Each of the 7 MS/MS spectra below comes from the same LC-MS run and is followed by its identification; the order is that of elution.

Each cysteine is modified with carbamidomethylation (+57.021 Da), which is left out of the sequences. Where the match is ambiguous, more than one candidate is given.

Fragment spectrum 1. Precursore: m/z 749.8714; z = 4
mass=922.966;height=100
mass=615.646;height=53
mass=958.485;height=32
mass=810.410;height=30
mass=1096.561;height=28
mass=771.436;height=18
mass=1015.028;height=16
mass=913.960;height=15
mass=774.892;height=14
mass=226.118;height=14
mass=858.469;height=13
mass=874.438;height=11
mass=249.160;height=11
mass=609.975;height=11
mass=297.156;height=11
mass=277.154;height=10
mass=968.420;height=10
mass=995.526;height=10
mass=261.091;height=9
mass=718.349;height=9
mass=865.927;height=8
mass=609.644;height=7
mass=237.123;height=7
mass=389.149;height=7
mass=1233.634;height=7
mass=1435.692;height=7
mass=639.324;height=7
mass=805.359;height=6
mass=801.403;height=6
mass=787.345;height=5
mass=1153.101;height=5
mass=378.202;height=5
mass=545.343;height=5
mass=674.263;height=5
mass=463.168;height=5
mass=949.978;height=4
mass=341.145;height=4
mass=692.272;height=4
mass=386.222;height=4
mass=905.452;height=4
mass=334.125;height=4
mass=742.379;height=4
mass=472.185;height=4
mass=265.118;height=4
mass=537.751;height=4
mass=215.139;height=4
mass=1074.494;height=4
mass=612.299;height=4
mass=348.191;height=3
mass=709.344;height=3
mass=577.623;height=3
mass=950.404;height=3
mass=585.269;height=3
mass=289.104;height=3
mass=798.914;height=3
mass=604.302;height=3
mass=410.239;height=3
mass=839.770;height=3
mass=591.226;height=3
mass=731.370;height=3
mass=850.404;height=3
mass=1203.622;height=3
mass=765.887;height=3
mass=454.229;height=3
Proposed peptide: AMMEQTIYLAPQAISDHTHSPEAVLSR 99%
Mods: none; Chemical formula: C129H206N36O42S2; Bonds covered: 17 of 26; Measured neutral mass: 2995.456 Da
Fragment ions:
545.343: y5
771.436: y7
386.222: y7 2+
858.469: y8
995.526: y9
1233.634: y11
1435.692: y13
718.349: y13 2+
774.892: y14 2+
810.410: y15 2+
874.438: y16 2+
922.966: y17 2+
615.646: y17 3+
958.485: y18 2+
639.324: y18 3+
1015.028: y19 2+
731.370: y20 3+
1153.101: y21 2+
1203.622: y22 2+
334.125: b3
463.168: b4
591.226: b5
692.272: b6
805.359: b7
968.420: b8
709.344: y13-H2O 2+
765.887: y14-H2O 2+
801.403: y15-H2O 2+
865.927: y16-NH3 2+
913.960: y17-H2O 2+
949.978: y18-NH3 2+
674.263: b6-H2O
787.345: b7-H2O
950.404: b8-H2O
215.139: internal TI
226.118: internal PQ
249.160: internal IY-CO
261.091: internal ME
277.154: internal IY
297.156: internal APQ
348.191: internal YLA
378.202: internal TIY
389.149: internal MEQ
410.239: internal LAPQ
612.299: internal PQAISD

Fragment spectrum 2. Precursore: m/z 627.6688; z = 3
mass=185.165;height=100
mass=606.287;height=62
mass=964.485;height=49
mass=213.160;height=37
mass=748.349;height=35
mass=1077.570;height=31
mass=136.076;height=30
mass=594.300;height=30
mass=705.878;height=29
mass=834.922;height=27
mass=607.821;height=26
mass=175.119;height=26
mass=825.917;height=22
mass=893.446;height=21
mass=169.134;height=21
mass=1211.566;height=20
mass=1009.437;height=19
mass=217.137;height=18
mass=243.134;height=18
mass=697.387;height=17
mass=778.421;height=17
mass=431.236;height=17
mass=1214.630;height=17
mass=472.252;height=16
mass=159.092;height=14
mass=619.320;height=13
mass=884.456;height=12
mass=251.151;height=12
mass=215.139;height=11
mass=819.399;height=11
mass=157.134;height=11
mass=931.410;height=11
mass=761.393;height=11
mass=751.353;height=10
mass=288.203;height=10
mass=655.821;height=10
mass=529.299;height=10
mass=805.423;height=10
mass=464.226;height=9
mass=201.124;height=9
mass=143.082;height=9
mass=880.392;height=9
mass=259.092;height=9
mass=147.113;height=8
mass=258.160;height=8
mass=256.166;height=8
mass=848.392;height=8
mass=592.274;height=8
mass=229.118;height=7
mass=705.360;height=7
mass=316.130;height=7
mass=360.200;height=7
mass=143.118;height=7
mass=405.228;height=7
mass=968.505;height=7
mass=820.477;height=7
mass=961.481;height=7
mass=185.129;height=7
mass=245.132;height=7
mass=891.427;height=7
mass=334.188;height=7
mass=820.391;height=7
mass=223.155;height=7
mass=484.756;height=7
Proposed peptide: LVEEPVHLADALYANAR 99%
Mods: none; Chemical formula: C84H133N23O26; Bonds covered: 12 of 16; Measured neutral mass: 1879.985 Da
Fragment ions:
175.119: y1
360.200: y3
431.236: y4
594.300: y5
778.421: y7
893.446: y8
964.485: y9
1077.570: y10
1214.630: y11
607.821: y11 2+
705.878: y13 2+
834.922: y15 2+
884.456: y16 2+
213.160: b2
825.917: y15-H2O 2+
185.165: a2
157.134: internal LA-CO
185.129: internal LA
201.124: internal VE-CO
223.155: internal HL-CO
229.118: internal VE
251.151: internal HL
259.092: internal EE
334.188: internal PVH
136.076: imm. Y

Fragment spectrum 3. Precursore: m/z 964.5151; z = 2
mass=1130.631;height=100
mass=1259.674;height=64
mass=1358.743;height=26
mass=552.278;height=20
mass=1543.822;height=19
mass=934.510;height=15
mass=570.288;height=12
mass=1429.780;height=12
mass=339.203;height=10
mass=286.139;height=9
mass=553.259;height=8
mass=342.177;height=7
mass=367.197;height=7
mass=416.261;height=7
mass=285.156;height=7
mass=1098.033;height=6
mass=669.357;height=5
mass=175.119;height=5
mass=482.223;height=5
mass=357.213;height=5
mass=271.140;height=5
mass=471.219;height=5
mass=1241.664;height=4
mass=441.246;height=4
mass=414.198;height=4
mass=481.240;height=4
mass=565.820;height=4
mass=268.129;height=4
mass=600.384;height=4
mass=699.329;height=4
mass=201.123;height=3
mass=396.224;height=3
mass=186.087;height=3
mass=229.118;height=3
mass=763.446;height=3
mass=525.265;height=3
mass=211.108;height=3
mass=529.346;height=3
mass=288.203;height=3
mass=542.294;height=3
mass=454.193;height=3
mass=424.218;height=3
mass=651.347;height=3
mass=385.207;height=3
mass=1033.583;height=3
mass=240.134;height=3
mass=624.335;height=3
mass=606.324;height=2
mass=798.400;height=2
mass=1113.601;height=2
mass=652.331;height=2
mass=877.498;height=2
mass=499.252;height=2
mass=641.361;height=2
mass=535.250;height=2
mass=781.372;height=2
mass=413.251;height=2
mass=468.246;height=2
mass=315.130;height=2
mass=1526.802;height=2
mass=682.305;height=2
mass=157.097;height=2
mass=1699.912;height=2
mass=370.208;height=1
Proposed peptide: EVGVNAVEPVGNYAIQIR 99%
Mods: none; Chemical formula: C85H138N24O27; Bonds covered: 15 of 17; Measured neutral mass: 1927.016 Da
Fragment ions:
175.119: y1
288.203: y2
416.261: y3
529.346: y4
600.384: y5
763.446: y6
934.510: y8
1033.583: y9
1130.631: y10
565.820: y10 2+
1259.674: y11
1358.743: y12
1429.780: y13
1543.822: y14
1699.912: y16
229.118: b2
286.139: b3
385.207: b4
499.252: b5
570.288: b6
669.357: b7
798.400: b8
1113.601: y10-NH3
1241.664: y11-H2O
1526.802: y14-NH3
211.108: b2-H2O
268.129: b3-H2O
367.197: b4-H2O
481.240: b5-H2O
482.223: b5-NH3
552.278: b6-H2O
553.259: b6-NH3
651.347: b7-H2O
652.331: b7-NH3
781.372: b8-NH3
201.123: a2
357.213: a4
542.294: a6
641.361: a7
157.097: internal VG
186.087: internal NA
271.140: internal GVN
285.156: internal VNA
342.177: internal GVNA
370.208: internal VGVN
414.198: internal NAVE

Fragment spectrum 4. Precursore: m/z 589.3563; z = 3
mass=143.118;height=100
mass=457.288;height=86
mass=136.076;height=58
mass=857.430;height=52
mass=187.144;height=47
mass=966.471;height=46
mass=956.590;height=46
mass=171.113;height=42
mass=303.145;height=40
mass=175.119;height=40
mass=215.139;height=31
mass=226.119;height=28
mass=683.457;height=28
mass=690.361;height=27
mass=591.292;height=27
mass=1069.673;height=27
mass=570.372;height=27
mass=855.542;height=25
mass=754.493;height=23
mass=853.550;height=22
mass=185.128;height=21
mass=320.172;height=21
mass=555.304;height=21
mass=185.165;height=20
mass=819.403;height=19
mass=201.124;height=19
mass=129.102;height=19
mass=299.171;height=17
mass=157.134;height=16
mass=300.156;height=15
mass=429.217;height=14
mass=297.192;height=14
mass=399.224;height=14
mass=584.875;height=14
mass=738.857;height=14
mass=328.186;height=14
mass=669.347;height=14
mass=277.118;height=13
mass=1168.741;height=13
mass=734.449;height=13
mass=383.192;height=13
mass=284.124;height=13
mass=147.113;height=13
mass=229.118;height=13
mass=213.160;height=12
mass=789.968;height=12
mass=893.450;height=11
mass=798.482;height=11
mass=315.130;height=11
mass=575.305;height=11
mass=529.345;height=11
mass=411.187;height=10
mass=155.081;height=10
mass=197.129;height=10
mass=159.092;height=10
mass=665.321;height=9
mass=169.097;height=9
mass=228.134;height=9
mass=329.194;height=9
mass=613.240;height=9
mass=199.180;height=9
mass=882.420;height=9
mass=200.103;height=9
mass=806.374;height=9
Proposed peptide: AVQADIVITTALIPGRK 99%
Mods: none; Chemical formula: C79H140N22O23; Bonds covered: 11 of 16; Measured neutral mass: 1765.047 Da
Fragment ions:
147.113: y1
457.288: y4
570.372: y5
683.457: y6
754.493: y7
855.542: y8
956.590: y9
1069.673: y10
1168.741: y11
584.875: y11 2+
734.449: y14 2+
798.482: y15 2+
171.113: b2
299.171: b3
129.102: y1-H2O
789.968: y15-NH3 2+
143.118: a2
300.156: internal ADI
315.130: internal QAD
328.186: internal DIV
399.224: internal ADIV

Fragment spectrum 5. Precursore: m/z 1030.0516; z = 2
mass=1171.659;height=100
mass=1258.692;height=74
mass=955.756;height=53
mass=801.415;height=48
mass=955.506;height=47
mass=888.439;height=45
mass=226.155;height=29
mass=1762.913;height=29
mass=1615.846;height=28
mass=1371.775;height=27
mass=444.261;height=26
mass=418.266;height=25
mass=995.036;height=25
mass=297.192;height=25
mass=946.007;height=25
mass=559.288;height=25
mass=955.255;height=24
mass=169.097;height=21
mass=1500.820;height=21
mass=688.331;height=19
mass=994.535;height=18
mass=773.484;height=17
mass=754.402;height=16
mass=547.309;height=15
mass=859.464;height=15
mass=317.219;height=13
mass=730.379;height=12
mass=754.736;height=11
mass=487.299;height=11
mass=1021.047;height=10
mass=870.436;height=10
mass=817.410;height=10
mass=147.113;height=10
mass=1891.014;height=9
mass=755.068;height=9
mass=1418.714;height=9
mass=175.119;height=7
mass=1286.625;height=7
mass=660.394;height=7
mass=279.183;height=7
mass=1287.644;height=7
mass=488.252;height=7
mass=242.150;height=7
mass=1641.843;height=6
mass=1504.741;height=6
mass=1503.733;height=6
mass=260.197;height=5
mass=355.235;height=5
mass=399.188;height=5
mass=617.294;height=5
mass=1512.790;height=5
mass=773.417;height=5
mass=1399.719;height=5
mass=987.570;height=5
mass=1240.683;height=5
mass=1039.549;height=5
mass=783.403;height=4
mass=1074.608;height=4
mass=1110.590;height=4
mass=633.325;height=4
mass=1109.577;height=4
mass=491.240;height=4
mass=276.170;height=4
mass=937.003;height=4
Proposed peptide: APKFDELSPSVDLLETGIK 99%
Mods: none; Chemical formula: C93H151N21O31; Bonds covered: 17 of 18; Measured neutral mass: 2058.089 Da
Fragment ions:
147.113: y1
260.197: y2
317.219: y3
418.266: y4
547.309: y5
660.394: y6
773.484: y7
987.570: y9
1074.608: y10
1171.659: y11
1258.692: y12
1371.775: y13
1500.820: y14
1615.846: y15
1762.913: y16
1891.014: y17
946.007: y17 2+
994.535: y18 2+
169.097: b2
297.192: b3
444.261: b4
559.288: b5
688.331: b6
801.415: b7
1286.625: b12
1399.719: b13
1512.790: b14
1641.843: b15
1240.683: y12-H2O
937.003: y17-H2O 2+
279.183: b3-H2O
783.403: b7-H2O
870.436: b8-H2O
773.417: a7
1021.047: precursor-H2O 2+
226.155: internal PK
276.170: internal KF
399.188: internal PSVD
488.252: internal PKFD
617.294: internal PKFDE
730.379: internal PKFDEL
995.036: y18 2+ isotope

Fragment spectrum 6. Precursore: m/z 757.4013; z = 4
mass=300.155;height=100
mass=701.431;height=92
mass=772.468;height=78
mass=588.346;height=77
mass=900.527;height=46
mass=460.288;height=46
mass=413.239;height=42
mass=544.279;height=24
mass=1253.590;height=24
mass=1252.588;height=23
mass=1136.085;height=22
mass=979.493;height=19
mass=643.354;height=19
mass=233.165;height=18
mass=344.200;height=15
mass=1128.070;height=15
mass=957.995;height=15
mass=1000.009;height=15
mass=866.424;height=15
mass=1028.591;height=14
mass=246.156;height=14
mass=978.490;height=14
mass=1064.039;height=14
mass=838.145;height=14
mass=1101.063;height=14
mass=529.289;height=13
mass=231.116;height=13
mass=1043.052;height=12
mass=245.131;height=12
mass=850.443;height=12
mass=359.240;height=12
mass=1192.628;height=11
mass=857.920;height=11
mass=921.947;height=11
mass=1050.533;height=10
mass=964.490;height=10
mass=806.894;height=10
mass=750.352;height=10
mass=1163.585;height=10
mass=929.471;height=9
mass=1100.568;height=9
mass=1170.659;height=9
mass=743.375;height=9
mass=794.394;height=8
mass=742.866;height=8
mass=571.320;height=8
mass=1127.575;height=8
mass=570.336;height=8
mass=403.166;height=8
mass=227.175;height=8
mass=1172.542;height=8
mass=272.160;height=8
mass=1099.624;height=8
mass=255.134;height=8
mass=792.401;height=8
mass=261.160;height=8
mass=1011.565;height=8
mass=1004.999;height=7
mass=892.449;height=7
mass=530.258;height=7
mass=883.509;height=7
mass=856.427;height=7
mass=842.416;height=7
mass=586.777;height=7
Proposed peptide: DALLMVLADGLGGHAHGEVAAQQALQTLAR 99%
Mods: none; Chemical formula: C130H216N40O41S; Bonds covered: 18 of 29; Measured neutral mass: 3025.576 Da
Fragment ions:
246.156: y2
359.240: y3
460.288: y4
588.346: y5
701.431: y6
772.468: y7
900.527: y8
1028.591: y9
1099.624: y10
1170.659: y11
957.995: y19 2+
1043.052: y21 2+
1100.568: y22 2+
1136.085: y23 2+
1192.628: y24 2+
300.155: b3
413.239: b4
544.279: b5
643.354: b6
964.490: b20 2+
1000.009: b21 2+
1064.039: b22 2+
1128.070: b23 2+
1163.585: b24 2+
570.336: y5-H2O
571.320: y5-NH3
883.509: y8-NH3
1011.565: y9-NH3
1127.575: y23-NH3 2+
272.160: a3
227.175: internal LL
231.116: internal MV
245.131: internal LM
344.200: internal LMV
1101.063: y22 2+ isotope

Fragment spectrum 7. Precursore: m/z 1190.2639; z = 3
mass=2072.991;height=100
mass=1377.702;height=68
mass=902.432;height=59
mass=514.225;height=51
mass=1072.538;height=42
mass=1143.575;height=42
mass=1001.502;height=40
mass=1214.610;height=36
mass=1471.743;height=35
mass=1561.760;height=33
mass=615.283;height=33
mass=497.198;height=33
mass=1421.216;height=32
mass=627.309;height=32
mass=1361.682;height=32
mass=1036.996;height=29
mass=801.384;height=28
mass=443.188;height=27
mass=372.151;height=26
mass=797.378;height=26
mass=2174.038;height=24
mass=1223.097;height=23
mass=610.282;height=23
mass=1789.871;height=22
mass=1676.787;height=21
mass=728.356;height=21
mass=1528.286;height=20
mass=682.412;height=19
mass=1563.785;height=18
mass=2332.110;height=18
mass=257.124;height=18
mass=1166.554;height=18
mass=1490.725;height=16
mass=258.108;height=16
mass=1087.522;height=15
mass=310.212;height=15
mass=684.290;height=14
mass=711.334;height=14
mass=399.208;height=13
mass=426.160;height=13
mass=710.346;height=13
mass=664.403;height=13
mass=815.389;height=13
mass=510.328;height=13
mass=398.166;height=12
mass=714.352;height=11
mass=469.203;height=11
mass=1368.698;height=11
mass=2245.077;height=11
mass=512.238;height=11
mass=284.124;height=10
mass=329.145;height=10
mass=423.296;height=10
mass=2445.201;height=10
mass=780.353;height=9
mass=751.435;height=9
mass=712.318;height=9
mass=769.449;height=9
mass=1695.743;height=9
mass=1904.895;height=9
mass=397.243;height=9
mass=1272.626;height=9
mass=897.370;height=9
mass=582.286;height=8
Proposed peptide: NAADAALTSPLVLSATPADLDAEFAAAVTSVSESHR 99%
Mods: none; Chemical formula: C153H246N42O56; Bonds covered: 28 of 35; Measured neutral mass: 3567.770 Da
Fragment ions:
399.208: y3
615.283: y5
714.352: y6
801.384: y7
902.432: y8
1001.502: y9
1072.538: y10
1143.575: y11
1214.610: y12
1361.682: y13
1490.725: y14
1561.760: y15
1676.787: y16
1789.871: y17
1904.895: y18
2072.991: y20
1036.996: y20 2+
2174.038: y21
1087.522: y21 2+
2245.077: y22
2332.110: y23
1166.554: y23 2+
2445.201: y24
1223.097: y24 2+
1272.626: y25 2+
1377.702: y27 2+
1421.216: y28 2+
1471.743: y29 2+
1528.286: y30 2+
257.124: b3
372.151: b4
443.188: b5
514.225: b6
627.309: b7
728.356: b8
815.389: b9
1368.698: y27-H2O 2+
426.160: b5-NH3
497.198: b6-NH3
610.282: b7-NH3
710.346: b8-H2O
711.334: b8-NH3
797.378: b9-H2O
258.108: internal AAD
284.124: internal PAD
310.212: internal PLV
329.145: internal AADA
397.243: internal SPLV
423.296: internal PLVL
510.328: internal PLVLS
512.238: internal PADLD

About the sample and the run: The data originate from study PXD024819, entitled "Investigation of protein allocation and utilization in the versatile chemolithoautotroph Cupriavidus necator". Derived from Cupriavidus necator H16. The study asks how the chemolithoautotroph Cupriavidus necator H16 allocates its proteome across growth conditions. Cells were grown in chemostats limited by fructose, formate, succinate or ammonium, with the dilution (growth) rate raised stepwise from 0.05 to 0.25 per hour. Steady-state proteomes were quantified label-free and used to constrain a resource balance analysis model. The sample: strain: H16 (DSM 428); genome: GCA_000009285.2; material: whole cells; setting: chemostat steady state; medium: minimal medium, ammonium limitation (fructose carbon source); dilution rate: 0.20 per hour. The digestion used trypsin. Instrument: Q Exactive HF; fragmentation: HCD.